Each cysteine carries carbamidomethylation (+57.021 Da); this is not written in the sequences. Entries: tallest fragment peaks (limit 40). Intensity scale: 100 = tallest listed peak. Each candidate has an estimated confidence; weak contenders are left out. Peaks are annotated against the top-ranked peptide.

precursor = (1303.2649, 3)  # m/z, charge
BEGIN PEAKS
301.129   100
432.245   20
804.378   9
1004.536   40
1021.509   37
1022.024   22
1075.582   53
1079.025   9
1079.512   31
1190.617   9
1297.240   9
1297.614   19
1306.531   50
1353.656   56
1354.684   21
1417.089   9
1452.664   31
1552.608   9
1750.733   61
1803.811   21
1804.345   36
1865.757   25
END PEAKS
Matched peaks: b2 = 301.129 | y4 = 432.245 | y9 = 1004.536 | y19^2 = 1021.509 | y10 = 1075.582 | y11 = 1190.617 | prec-H2O^3 = 1297.240 | y12 = 1353.656 | b25^2 = 1417.089 | y33^2 = 1804.345
Interpretation: YHGYDNEQEGVM(ox)DVVNGKADAFVYDAPYNVVAVDK
Estimated probability: 60%

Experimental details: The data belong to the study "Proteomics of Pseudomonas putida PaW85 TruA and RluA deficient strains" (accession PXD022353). The biological material was derived from Pseudomonas putida KT2440. Conditions of this sample: strain: PaW85 (KT2440 isogenic); material: whole cells; genotype: wild type; medium: M9 glucose + casamino acids; time: mid-log phase. For digestion, trypsin was used. The instrument used was LTQ Orbitrap XL.